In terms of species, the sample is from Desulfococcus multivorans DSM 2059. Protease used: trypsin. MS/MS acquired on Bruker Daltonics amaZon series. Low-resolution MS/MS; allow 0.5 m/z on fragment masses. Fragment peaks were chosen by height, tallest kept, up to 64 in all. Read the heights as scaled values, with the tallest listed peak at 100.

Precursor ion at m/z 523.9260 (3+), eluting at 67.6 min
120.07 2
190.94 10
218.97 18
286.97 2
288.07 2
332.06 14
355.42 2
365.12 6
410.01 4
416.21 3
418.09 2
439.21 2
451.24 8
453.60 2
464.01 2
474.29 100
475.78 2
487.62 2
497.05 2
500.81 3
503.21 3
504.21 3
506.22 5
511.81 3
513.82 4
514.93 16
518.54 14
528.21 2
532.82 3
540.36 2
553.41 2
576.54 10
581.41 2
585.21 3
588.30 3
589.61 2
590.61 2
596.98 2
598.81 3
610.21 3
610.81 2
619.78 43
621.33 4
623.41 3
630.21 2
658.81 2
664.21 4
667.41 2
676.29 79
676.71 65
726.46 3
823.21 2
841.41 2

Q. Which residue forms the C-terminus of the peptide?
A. Lysine (K)

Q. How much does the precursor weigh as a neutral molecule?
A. 1568.756 Da; that is (m/z − 1.00728) times 3.

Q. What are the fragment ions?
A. y9 2+ (532.82), y10 2+ (576.54), y11 2+ (619.78), y12 2+ (676.29), y12 3+ (451.24), b2 (218.97), b3 (332.06), b5 (506.22), b7 (726.46), b8 (841.41), a2 (190.94), F immonium (120.07)

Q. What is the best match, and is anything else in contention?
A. AFISSGYDPKEPMK
Certainty: firm

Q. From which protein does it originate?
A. Sulfite reductase, dissimilatory-type beta subunit (dsmv_2206, S7V9M2), residues 2 to 15.

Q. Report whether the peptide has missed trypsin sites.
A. Yes, 1; the enzyme did not cut after K10.